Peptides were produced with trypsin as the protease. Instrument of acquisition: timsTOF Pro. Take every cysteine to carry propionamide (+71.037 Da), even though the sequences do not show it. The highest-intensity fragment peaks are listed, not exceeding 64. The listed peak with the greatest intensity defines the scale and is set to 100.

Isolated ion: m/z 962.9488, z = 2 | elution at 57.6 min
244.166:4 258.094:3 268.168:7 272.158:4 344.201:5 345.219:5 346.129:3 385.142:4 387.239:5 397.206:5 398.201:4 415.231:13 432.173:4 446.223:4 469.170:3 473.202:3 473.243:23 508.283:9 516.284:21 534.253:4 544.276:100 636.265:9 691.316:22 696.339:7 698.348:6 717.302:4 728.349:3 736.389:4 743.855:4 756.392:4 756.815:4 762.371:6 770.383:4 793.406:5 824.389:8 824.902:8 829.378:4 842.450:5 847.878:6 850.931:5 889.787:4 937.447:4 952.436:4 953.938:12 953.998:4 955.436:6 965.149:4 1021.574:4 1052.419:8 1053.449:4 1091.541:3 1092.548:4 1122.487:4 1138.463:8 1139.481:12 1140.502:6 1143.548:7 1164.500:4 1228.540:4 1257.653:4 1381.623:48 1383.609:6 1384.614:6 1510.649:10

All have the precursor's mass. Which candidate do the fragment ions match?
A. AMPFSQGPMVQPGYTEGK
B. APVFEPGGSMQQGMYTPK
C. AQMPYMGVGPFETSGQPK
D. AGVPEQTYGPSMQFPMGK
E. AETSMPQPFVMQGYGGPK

Best fit: B
Matching the b and y ions to the spectrum gives 1 for A, 13 for B, 2 for C, 0 for D and 1 for E.

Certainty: firm, 98%
Peak labels: {"y2": 244.166, "b3": 268.168, "y3": 345.219, "a4": 387.239, "b4": 415.231, "PVFE internal": 473.243, "y4": 508.283, "a5": 516.284, "b5": 544.276, "y13 2+": 691.316, "y6": 696.339, "b7": 698.348, "y7": 824.389, "y15 2+": 829.378, "precursor-H2O 2+": 953.938, "b10-H2O": 955.436, "y13": 1381.623, "y14": 1510.649}